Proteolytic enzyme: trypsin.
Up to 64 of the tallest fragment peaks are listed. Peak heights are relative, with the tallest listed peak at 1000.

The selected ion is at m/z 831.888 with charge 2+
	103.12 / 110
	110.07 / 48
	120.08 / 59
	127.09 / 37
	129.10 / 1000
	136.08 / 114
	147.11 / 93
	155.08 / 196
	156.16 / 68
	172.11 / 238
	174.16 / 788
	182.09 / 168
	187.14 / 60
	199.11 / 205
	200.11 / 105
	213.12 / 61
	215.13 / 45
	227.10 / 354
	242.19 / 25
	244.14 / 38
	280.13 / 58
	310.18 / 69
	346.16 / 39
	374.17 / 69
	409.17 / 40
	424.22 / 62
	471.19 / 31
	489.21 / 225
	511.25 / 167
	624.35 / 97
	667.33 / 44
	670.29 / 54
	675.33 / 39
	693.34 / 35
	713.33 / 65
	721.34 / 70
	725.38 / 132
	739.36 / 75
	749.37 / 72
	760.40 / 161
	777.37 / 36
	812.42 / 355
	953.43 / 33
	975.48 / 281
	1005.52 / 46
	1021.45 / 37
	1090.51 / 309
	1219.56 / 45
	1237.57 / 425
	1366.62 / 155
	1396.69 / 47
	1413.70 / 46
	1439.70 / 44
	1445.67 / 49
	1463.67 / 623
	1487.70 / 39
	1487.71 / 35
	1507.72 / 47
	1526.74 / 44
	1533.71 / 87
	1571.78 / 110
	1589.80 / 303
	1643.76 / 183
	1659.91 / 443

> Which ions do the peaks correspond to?
120.08 [imm F], 129.10 [y1-H2O], 136.08 [imm Y], 147.11 [y1], 172.11 [a2], 182.09 [b2-H2O], 280.13 [b3-NH3], 310.18 [y2], 374.17 [internal PEF], 409.17 [b4-NH3], 424.22 [y3], 511.25 [y4], 670.29 [b6-H2O], 725.38 [y6], 812.42 [y7], 975.48 [y8], 1090.51 [y9], 1219.56 [y10-H2O], 1237.57 [y10], 1366.62 [y11], 1445.67 [y12-H2O], 1463.67 [y12]

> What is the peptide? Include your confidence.
QAPEFDYSTLSNYK
Estimated confidence: very high, 99%

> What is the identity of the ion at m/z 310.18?
m/z 310.18 is y2: the last 2 residues (YK), charge 1+.

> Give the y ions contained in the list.
y1, y2, y3, y4, y6, y7, y8, y9, y10, y11 and y12.

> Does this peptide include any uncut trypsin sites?
The peptide contains none.